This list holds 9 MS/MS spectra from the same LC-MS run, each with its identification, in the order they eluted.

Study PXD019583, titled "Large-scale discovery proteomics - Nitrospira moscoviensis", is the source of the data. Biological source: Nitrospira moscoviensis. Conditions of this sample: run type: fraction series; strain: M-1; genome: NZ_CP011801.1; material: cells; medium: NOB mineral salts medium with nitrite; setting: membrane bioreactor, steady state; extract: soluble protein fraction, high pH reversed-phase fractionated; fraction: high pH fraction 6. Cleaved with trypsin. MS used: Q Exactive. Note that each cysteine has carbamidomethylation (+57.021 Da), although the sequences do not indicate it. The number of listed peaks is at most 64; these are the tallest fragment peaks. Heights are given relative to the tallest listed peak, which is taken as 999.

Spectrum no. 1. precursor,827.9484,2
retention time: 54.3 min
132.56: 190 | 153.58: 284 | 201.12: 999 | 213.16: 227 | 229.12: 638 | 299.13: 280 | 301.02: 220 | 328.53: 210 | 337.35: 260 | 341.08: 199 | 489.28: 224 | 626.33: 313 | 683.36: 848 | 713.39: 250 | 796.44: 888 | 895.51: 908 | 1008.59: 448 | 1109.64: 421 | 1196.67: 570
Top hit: DLTQSTIVLGHGGISR at M+1 (0.99)
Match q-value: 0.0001; Organism: Nitrospira moscoviensis; Residues the ladder does not order: D1-L2, T3-Q4, G12-R16
Identified fragments:
132.56: 190 <none> | 153.58: 284 <none> | 201.12: 999 <a2+> | 213.16: 227 <int IV> | 229.12: 638 <b2+> | 299.13: 280 <none> | 301.02: 220 <none> | 328.53: 210 <none> | 337.35: 260 <none> | 341.08: 199 <none> | 489.28: 224 <y5+> | 626.33: 313 <y6+> | 683.36: 848 <y7+> | 713.39: 250 <y14++> | 796.44: 888 <y8+> | 895.51: 908 <y9+> | 1008.59: 448 <y10+> | 1109.64: 421 <y11+> | 1196.67: 570 <y12+>

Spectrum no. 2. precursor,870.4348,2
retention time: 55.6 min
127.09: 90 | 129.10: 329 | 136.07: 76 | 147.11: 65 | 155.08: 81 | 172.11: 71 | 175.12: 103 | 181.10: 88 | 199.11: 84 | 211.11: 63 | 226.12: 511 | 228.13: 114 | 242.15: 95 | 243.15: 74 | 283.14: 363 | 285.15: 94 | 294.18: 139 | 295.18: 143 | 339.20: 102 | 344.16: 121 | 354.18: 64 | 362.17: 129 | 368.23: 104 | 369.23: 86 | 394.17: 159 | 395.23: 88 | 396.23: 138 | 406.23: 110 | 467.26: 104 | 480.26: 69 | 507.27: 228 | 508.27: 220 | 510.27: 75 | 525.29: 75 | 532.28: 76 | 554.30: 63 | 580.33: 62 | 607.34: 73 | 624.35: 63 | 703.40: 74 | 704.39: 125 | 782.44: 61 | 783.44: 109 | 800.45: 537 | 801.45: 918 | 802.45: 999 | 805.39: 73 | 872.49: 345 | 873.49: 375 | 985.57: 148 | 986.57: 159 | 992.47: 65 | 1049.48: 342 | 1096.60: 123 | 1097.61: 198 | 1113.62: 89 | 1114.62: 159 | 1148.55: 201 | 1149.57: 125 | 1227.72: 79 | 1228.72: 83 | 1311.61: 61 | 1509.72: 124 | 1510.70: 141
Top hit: TKPTYVGGMLEMANAR at M+1 (0.85)
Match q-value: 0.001; Organism: Nitrospira moscoviensis; Residues the ladder does not order: T1-K2, P3-T4, G8-A15
Identified fragments:
127.09: 90 <none> | 129.10: 329 <none> | 136.07: 76 <imm(Y)> | 147.11: 65 <none> | 155.08: 81 <none> | 172.11: 71 <none> | 175.12: 103 <y1+> | 181.10: 88 <none> | 199.11: 84 <none> | 211.11: 63 <none> | 226.12: 511 <none> | 228.13: 114 <none> | 242.15: 95 <none> | 243.15: 74 <none> | 283.14: 363 <none> | 285.15: 94 <none> | 294.18: 139 <none> | 295.18: 143 <none> | 339.20: 102 <none> | 344.16: 121 <none> | 354.18: 64 <none> | 362.17: 129 <none> | 368.23: 104 <none> | 369.23: 86 <none> | 394.17: 159 <none> | 395.23: 88 <none> | 396.23: 138 <none> | 406.23: 110 <none> | 467.26: 104 <none> | 480.26: 69 <none> | 507.27: 228 <none> | 508.27: 220 <none> | 510.27: 75 <none> | 525.29: 75 <none> | 532.28: 76 <none> | 554.30: 63 <none> | 580.33: 62 <none> | 607.34: 73 <none> | 624.35: 63 <none> | 703.40: 74 <none> | 704.39: 125 <none> | 782.44: 61 <none> | 783.44: 109 <none> | 800.45: 537 <none> | 801.45: 918 <none> | 802.45: 999 <none> | 805.39: 73 <none> | 872.49: 345 <none> | 873.49: 375 <none> | 985.57: 148 <none> | 986.57: 159 <none> | 992.47: 65 <y9+> | 1049.48: 342 <y10+> | 1096.60: 123 <none> | 1097.61: 198 <none> | 1113.62: 89 <none> | 1114.62: 159 <none> | 1148.55: 201 <y11+> | 1149.57: 125 <none> | 1227.72: 79 <none> | 1228.72: 83 <none> | 1311.61: 61 <y12+> | 1509.72: 124 <y14+> | 1510.70: 141 <none>

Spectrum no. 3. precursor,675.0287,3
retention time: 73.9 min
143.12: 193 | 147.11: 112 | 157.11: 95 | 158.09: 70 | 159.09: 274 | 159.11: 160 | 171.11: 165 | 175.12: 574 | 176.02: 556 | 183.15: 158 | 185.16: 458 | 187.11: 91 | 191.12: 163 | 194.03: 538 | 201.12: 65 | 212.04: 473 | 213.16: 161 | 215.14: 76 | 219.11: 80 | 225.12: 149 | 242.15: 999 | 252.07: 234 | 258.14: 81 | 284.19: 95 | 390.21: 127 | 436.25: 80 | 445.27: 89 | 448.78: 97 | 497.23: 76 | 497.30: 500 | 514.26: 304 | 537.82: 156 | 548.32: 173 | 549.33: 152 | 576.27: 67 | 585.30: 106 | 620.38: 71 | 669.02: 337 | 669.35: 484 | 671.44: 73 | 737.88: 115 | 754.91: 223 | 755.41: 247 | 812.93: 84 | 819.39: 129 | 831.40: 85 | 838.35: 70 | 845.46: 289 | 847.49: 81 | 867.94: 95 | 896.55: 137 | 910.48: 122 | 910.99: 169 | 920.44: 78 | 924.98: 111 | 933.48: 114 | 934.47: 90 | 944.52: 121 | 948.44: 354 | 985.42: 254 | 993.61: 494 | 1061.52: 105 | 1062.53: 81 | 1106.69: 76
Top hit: RLEDAYAELVSARPYLR at M+1 (0.99)
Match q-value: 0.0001; Organism: Nitrospira moscoviensis; Residues the ladder does not order: L2-D4, Y6-A7, V10-R13, P14-Y15
Identified fragments:
143.12: 193 <none> | 147.11: 112 <none> | 157.11: 95 <y1-H2O+> | 158.09: 70 <y1-NH3+> | 159.09: 274 <none> | 159.11: 160 <none> | 171.11: 165 <none> | 175.12: 574 <y1+> | 176.02: 556 <none> | 183.15: 158 <none> | 185.16: 458 <none> | 187.11: 91 <none> | 191.12: 163 <b3-H2O++> | 194.03: 538 <none> | 201.12: 65 <none> | 212.04: 473 <none> | 213.16: 161 <none> | 215.14: 76 <none> | 219.11: 80 <none> | 225.12: 149 <none> | 242.15: 999 <none> | 252.07: 234 <none> | 258.14: 81 <int VSA> | 284.19: 95 <none> | 390.21: 127 <none> | 436.25: 80 <none> | 445.27: 89 <none> | 448.78: 97 <none> | 497.23: 76 <b4-NH3+> | 497.30: 500 <none> | 514.26: 304 <b4+> | 537.82: 156 <y9++> | 548.32: 173 <y4+> | 549.33: 152 <none> | 576.27: 67 <none> | 585.30: 106 <b5+> | 620.38: 71 <none> | 669.02: 337 <parent-NH3+++> | 669.35: 484 <parent-NH3+++ M+1> | 671.44: 73 <none> | 737.88: 115 <b13++> | 754.91: 223 <y13++> | 755.41: 247 <y13++ M+1> | 812.93: 84 <none> | 819.39: 129 <b7+> | 831.40: 85 <none> | 838.35: 70 <none> | 845.46: 289 <y7-NH3+> | 847.49: 81 <none> | 867.94: 95 <b15++> | 896.55: 137 <none> | 910.48: 122 <none> | 910.99: 169 <none> | 920.44: 78 <a8+> | 924.98: 111 <y16-NH3++> | 933.48: 114 <y16++> | 934.47: 90 <none> | 944.52: 121 <y8-NH3+> | 948.44: 354 <b8+> | 985.42: 254 <none> | 993.61: 494 <none> | 1061.52: 105 <b9+> | 1062.53: 81 <none> | 1106.69: 76 <none>

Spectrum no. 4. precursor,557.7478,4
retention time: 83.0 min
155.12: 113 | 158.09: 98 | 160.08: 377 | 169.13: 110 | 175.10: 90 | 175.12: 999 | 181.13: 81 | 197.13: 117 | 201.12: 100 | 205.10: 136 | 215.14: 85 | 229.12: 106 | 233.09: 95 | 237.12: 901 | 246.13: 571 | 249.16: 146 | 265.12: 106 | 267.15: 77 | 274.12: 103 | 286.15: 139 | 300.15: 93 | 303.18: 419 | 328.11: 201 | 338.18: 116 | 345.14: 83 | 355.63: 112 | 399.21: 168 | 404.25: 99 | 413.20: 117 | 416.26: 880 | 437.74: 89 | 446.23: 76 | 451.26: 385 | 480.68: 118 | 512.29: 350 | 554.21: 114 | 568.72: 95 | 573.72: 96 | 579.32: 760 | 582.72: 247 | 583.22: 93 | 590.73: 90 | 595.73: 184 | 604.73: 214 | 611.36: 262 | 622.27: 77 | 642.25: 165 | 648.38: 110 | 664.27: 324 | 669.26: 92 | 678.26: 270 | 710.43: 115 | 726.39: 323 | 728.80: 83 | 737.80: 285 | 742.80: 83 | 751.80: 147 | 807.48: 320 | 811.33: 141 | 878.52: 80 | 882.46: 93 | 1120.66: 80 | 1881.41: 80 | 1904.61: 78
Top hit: MTGSSLPEHETFFFYLQR, carrying a calcium ion in place of two protons (+37.947 Da) at an undetermined site (0.90)
Identified fragments:
155.12: 113 <none> | 158.09: 98 <y1-NH3+> | 160.08: 377 <none> | 169.13: 110 <none> | 175.10: 90 <none> | 175.12: 999 <y1+> | 181.13: 81 <none> | 197.13: 117 <none> | 201.12: 100 <none> | 205.10: 136 <a2+> | 215.14: 85 <none> | 229.12: 106 <none> | 233.09: 95 <b2+> | 237.12: 901 <none> | 246.13: 571 <none> | 249.16: 146 <none> | 265.12: 106 <none> | 267.15: 77 <none> | 274.12: 103 <none> | 286.15: 139 <y2-NH3+> | 300.15: 93 <none> | 303.18: 419 <y2+> | 328.11: 201 <none> | 338.18: 116 <none> | 345.14: 83 <none> | 355.63: 112 <none> | 399.21: 168 <none> | 404.25: 99 <none> | 413.20: 117 <none> | 416.26: 880 <y3+> | 437.74: 89 <none> | 446.23: 76 <none> | 451.26: 385 <none> | 480.68: 118 <b9-H2O++> | 512.29: 350 <none> | 554.21: 114 <b10++> | 568.72: 95 <none> | 573.72: 96 <none> | 579.32: 760 <y4+> | 582.72: 247 <none> | 583.22: 93 <none> | 590.73: 90 <none> | 595.73: 184 <b11-H2O++> | 604.73: 214 <b11++> | 611.36: 262 <none> | 622.27: 77 <none> | 642.25: 165 <none> | 648.38: 110 <none> | 664.27: 324 <none> | 669.26: 92 <b12-H2O++> | 678.26: 270 <b12++> | 710.43: 115 <none> | 726.39: 323 <y5+> | 728.80: 83 <none> | 737.80: 285 <none> | 742.80: 83 <b13-H2O++> | 751.80: 147 <b13++> | 807.48: 320 <none> | 811.33: 141 <none> | 878.52: 80 <none> | 882.46: 93 <none> | 1120.66: 80 <none> | 1881.41: 80 <none> | 1904.61: 78 <none>

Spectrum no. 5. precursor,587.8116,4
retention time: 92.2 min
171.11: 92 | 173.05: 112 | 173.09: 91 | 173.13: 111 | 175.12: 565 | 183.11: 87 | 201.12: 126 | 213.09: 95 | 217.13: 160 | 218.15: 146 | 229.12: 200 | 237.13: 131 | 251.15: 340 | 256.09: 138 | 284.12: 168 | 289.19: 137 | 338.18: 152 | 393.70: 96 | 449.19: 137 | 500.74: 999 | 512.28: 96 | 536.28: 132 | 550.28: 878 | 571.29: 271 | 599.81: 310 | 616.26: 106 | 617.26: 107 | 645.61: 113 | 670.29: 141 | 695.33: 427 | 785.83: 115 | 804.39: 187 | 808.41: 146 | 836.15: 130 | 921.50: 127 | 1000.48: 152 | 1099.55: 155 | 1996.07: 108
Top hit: HVIHDPSVDVVVELIGGYEAAK at M+1 (0.90)
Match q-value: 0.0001; Organism: Nitrospira moscoviensis; Residues the ladder does not order: H1-V2, I3-S7, V8-D9, V12-E13, G16-E19, A21-K22
Identified fragments:
171.11: 92 <int IG> | 173.05: 112 <none> | 173.09: 91 <none> | 173.13: 111 <none> | 175.12: 565 <none> | 183.11: 87 <none> | 201.12: 126 <y2-NH3+> | 213.09: 95 <int DP> | 217.13: 160 <none> | 218.15: 146 <y2+> | 229.12: 200 <int VE> | 237.13: 131 <b2+> | 251.15: 340 <int IH> | 256.09: 138 <none> | 284.12: 168 <none> | 289.19: 137 <y3+> | 338.18: 152 <none> | 393.70: 96 <b7++> | 449.19: 137 <none> | 500.74: 999 <b9++> | 512.28: 96 <none> | 536.28: 132 <none> | 550.28: 878 <b10++> | 571.29: 271 <none> | 599.81: 310 <b11++> | 616.26: 106 <none> | 617.26: 107 <none> | 645.61: 113 <none> | 670.29: 141 <none> | 695.33: 427 <y7+> | 785.83: 115 <none> | 804.39: 187 <none> | 808.41: 146 <y8+> | 836.15: 130 <none> | 921.50: 127 <y9+> | 1000.48: 152 <b9+> | 1099.55: 155 <b10+> | 1996.07: 108 <none>

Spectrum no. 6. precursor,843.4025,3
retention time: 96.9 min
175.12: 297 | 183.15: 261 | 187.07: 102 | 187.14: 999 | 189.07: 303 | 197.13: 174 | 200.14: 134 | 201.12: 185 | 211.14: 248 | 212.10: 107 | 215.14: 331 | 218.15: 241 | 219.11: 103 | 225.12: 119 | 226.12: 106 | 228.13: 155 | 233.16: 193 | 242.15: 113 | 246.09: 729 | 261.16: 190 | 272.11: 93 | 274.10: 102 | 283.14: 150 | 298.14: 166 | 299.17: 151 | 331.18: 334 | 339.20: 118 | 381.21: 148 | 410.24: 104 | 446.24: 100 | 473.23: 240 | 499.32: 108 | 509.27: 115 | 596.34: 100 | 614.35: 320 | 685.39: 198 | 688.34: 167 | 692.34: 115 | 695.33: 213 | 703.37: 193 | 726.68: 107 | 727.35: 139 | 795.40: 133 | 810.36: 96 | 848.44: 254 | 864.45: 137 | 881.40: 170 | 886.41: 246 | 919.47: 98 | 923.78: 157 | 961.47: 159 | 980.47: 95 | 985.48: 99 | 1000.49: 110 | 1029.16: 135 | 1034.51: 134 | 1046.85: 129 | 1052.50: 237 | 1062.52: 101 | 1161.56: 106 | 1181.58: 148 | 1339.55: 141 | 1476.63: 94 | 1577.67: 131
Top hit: MGGLAFIFLTHEDDVADADQYAK at M+1 (0.90)
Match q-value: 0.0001; Organism: Nitrospira moscoviensis; Residues the ladder does not order: M1-G2, L4-L9, E12-D14, A18-D19, A22-K23
Identified fragments:
175.12: 297 <none> | 183.15: 261 <none> | 187.07: 102 <none> | 187.14: 999 <none> | 189.07: 303 <b2+> | 197.13: 174 <none> | 200.14: 134 <y2-H2O+> | 201.12: 185 <y2-NH3+> | 211.14: 248 <none> | 212.10: 107 <none> | 215.14: 331 <none> | 218.15: 241 <y2+> | 219.11: 103 <none> | 225.12: 119 <none> | 226.12: 106 <none> | 228.13: 155 <int GGL> | 233.16: 193 <none> | 242.15: 113 <int GLA> | 246.09: 729 <b3+> | 261.16: 190 <none> | 272.11: 93 <none> | 274.10: 102 <none> | 283.14: 150 <none> | 298.14: 166 <none> | 299.17: 151 <int GGLA> | 331.18: 334 <none> | 339.20: 118 <none> | 381.21: 148 <y3+> | 410.24: 104 <none> | 446.24: 100 <none> | 473.23: 240 <none> | 499.32: 108 <none> | 509.27: 115 <y4+> | 596.34: 100 <none> | 614.35: 320 <none> | 685.39: 198 <none> | 688.34: 167 <none> | 692.34: 115 <none> | 695.33: 213 <y6+> | 703.37: 193 <none> | 726.68: 107 <none> | 727.35: 139 <none> | 795.40: 133 <none> | 810.36: 96 <y7+> | 848.44: 254 <none> | 864.45: 137 <none> | 881.40: 170 <y8+> | 886.41: 246 <none> | 919.47: 98 <none> | 923.78: 157 <none> | 961.47: 159 <none> | 980.47: 95 <y9+> | 985.48: 99 <none> | 1000.49: 110 <none> | 1029.16: 135 <none> | 1034.51: 134 <none> | 1046.85: 129 <none> | 1052.50: 237 <none> | 1062.52: 101 <none> | 1161.56: 106 <none> | 1181.58: 148 <none> | 1339.55: 141 <y12+> | 1476.63: 94 <y13+> | 1577.67: 131 <y14+>

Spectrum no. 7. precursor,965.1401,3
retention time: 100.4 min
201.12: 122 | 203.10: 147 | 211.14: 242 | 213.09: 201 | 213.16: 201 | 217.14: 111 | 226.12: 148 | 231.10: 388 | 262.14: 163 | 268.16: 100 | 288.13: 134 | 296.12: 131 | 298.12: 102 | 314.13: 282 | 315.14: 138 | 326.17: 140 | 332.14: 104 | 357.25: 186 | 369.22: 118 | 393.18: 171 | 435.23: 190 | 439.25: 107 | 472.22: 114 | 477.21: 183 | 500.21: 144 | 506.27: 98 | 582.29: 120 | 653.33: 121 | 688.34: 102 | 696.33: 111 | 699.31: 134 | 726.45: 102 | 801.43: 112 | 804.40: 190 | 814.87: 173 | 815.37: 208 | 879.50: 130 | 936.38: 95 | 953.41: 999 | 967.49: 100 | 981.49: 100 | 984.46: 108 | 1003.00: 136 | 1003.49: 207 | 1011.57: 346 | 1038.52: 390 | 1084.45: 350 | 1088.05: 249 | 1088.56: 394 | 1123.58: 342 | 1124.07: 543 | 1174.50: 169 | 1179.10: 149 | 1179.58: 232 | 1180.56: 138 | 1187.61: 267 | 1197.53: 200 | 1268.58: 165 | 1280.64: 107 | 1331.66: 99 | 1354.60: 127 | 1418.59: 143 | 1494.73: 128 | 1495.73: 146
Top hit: ETTWQAVAAARPDILAIMPCGYSVDR at M+2 (0.99)
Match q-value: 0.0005; Organism: Nitrospira moscoviensis; Residues the ladder does not order: E1-T2, A10-D13, P19-C20, G21-R26
Identified fragments:
201.12: 122 <none> | 203.10: 147 <a2+> | 211.14: 242 <none> | 213.09: 201 <b2-H2O+> | 213.16: 201 <none> | 217.14: 111 <none> | 226.12: 148 <none> | 231.10: 388 <b2+> | 262.14: 163 <none> | 268.16: 100 <none> | 288.13: 134 <int TW> | 296.12: 131 <none> | 298.12: 102 <none> | 314.13: 282 <b3-H2O+> | 315.14: 138 <int WQ> | 326.17: 140 <int PDI> | 332.14: 104 <b3+> | 357.25: 186 <none> | 369.22: 118 <none> | 393.18: 171 <none> | 435.23: 190 <none> | 439.25: 107 <int PDIL> | 472.22: 114 <none> | 477.21: 183 <y8++> | 500.21: 144 <b4-H2O+> | 506.27: 98 <none> | 582.29: 120 <none> | 653.33: 121 <none> | 688.34: 102 <none> | 696.33: 111 <y6+> | 699.31: 134 <b6-H2O+> | 726.45: 102 <none> | 801.43: 112 <none> | 804.40: 190 <none> | 814.87: 173 <none> | 815.37: 208 <none> | 879.50: 130 <none> | 936.38: 95 <y8-NH3+> | 953.41: 999 <y8+> | 967.49: 100 <y17++> | 981.49: 100 <none> | 984.46: 108 <none> | 1003.00: 136 <y18++> | 1003.49: 207 <y18++ M+1> | 1011.57: 346 <none> | 1038.52: 390 <y19++> | 1084.45: 350 <y9+> | 1088.05: 249 <y20++> | 1088.56: 394 <y20++ M+1> | 1123.58: 342 <y21++> | 1124.07: 543 <y21++ M+1> | 1174.50: 169 <none> | 1179.10: 149 <y22-NH3++> | 1179.58: 232 <none> | 1180.56: 138 <none> | 1187.61: 267 <y22++> | 1197.53: 200 <y10+> | 1268.58: 165 <y11+> | 1280.64: 107 <y23++> | 1331.66: 99 <none> | 1354.60: 127 <none> | 1418.59: 143 <none> | 1494.73: 128 <y13+> | 1495.73: 146 <y13+ M+1>

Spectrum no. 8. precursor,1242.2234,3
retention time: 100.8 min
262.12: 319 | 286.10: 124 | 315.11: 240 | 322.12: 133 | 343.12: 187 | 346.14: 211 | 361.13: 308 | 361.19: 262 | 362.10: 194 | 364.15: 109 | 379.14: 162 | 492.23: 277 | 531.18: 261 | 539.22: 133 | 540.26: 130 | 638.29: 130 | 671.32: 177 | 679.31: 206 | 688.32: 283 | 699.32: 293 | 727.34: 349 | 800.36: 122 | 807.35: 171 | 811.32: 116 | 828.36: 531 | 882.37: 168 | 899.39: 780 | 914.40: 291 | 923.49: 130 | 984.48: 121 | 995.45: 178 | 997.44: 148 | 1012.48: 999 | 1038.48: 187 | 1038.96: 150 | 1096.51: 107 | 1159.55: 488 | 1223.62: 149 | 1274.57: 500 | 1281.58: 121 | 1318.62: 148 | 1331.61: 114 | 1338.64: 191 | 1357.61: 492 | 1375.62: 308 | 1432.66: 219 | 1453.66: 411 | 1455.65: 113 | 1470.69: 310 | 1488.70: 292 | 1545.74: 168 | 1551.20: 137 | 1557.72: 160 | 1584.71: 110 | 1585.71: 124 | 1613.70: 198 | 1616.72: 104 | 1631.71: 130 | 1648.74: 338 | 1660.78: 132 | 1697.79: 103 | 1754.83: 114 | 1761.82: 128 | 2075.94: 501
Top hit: NFVSNHEALFDTICPGCTDINRPLVDDMLGSSE at M+1 (0.99)
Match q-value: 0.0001; Organism: Nitrospira moscoviensis; Residues the ladder does not order: N1-F2, S4-H6, P15-C17, P23-D27, S31-E33
Identified fragments:
262.12: 319 <b2+> | 286.10: 124 <none> | 315.11: 240 <int CPG> | 322.12: 133 <y3+> | 343.12: 187 <none> | 346.14: 211 <int FDT-H2O> | 361.13: 308 <y4-H2O+> | 361.19: 262 <b3+> | 362.10: 194 <int DDM> | 364.15: 109 <int FDT> | 379.14: 162 <y4+> | 492.23: 277 <y5+> | 531.18: 261 <int PGCTD> | 539.22: 133 <none> | 540.26: 130 <int PLVDD> | 638.29: 130 <none> | 671.32: 177 <a6+> | 679.31: 206 <b12-H2O++> | 688.32: 283 <b12++> | 699.32: 293 <b6+> | 727.34: 349 <none> | 800.36: 122 <a7+> | 807.35: 171 <none> | 811.32: 116 <none> | 828.36: 531 <b7+> | 882.37: 168 <b8-NH3+> | 899.39: 780 <b8+> | 914.40: 291 <none> | 923.49: 130 <none> | 984.48: 121 <a9+> | 995.45: 178 <b9-NH3+> | 997.44: 148 <none> | 1012.48: 999 <b9+> | 1038.48: 187 <y19++> | 1038.96: 150 <none> | 1096.51: 107 <none> | 1159.55: 488 <b10+> | 1223.62: 149 <none> | 1274.57: 500 <b11+> | 1281.58: 121 <b22++> | 1318.62: 148 <y12+> | 1331.61: 114 <none> | 1338.64: 191 <none> | 1357.61: 492 <b12-H2O+> | 1375.62: 308 <b12+> | 1432.66: 219 <y13+> | 1453.66: 411 <none> | 1455.65: 113 <none> | 1470.69: 310 <b13-H2O+> | 1488.70: 292 <b13+> | 1545.74: 168 <y14+> | 1551.20: 137 <b27++> | 1557.72: 160 <none> | 1584.71: 110 <none> | 1585.71: 124 <none> | 1613.70: 198 <none> | 1616.72: 104 <b28++> | 1631.71: 130 <b14-NH3+> | 1648.74: 338 <b14+> | 1660.78: 132 <y15+> | 1697.79: 103 <none> | 1754.83: 114 <none> | 1761.82: 128 <y16+> | 2075.94: 501 <y19+>

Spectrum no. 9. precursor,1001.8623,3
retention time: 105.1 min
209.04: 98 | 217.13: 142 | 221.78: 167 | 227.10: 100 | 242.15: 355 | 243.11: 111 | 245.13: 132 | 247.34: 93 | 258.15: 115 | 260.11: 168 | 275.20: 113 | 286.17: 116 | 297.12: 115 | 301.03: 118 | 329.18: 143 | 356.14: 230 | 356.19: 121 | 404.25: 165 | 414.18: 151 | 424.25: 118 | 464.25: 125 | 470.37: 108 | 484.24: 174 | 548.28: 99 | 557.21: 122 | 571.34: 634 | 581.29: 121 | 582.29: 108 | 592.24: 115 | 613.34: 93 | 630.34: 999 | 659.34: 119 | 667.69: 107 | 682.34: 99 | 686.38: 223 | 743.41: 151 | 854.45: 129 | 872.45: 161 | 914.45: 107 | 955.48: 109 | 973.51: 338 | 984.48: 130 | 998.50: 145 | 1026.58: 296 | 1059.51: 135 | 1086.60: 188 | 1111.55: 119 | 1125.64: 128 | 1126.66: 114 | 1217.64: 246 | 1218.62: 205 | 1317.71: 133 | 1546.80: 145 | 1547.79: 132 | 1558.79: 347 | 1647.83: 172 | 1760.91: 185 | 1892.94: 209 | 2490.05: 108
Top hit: TALQNAASVAALMLTTEVMITEIPEEKK at M+1 (0.90)
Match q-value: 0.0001; Organism: Nitrospira moscoviensis; Residues the ladder does not order: T1-L3, Q4-M13, T16-V18, T21-E22, P24-E25
Identified fragments:
209.04: 98 <none> | 217.13: 142 <none> | 221.78: 167 <none> | 227.10: 100 <none> | 242.15: 355 <int VAA> | 243.11: 111 <none> | 245.13: 132 <none> | 247.34: 93 <none> | 258.15: 115 <y4-H2O++> | 260.11: 168 <none> | 275.20: 113 <y2+> | 286.17: 116 <b3+> | 297.12: 115 <none> | 301.03: 118 <none> | 329.18: 143 <int AASV> | 356.14: 230 <int PEE> | 356.19: 121 <none> | 404.25: 165 <y3+> | 414.18: 151 <none> | 424.25: 118 <none> | 464.25: 125 <none> | 470.37: 108 <none> | 484.24: 174 <int PEEK> | 548.28: 99 <none> | 557.21: 122 <none> | 571.34: 634 <none> | 581.29: 121 <b6-H2O+> | 582.29: 108 <b6-NH3+> | 592.24: 115 <none> | 613.34: 93 <none> | 630.34: 999 <y5+> | 659.34: 119 <none> | 667.69: 107 <none> | 682.34: 99 <none> | 686.38: 223 <none> | 743.41: 151 <y6+> | 854.45: 129 <y7-H2O+> | 872.45: 161 <y15-NH3++> | 914.45: 107 <none> | 955.48: 109 <none> | 973.51: 338 <y8+> | 984.48: 130 <none> | 998.50: 145 <none> | 1026.58: 296 <none> | 1059.51: 135 <none> | 1086.60: 188 <y9+> | 1111.55: 119 <none> | 1125.64: 128 <none> | 1126.66: 114 <none> | 1217.64: 246 <y10+> | 1218.62: 205 <none> | 1317.71: 133 <none> | 1546.80: 145 <y13+> | 1547.79: 132 <none> | 1558.79: 347 <none> | 1647.83: 172 <y14+> | 1760.91: 185 <y15+> | 1892.94: 209 <none> | 2490.05: 108 <none>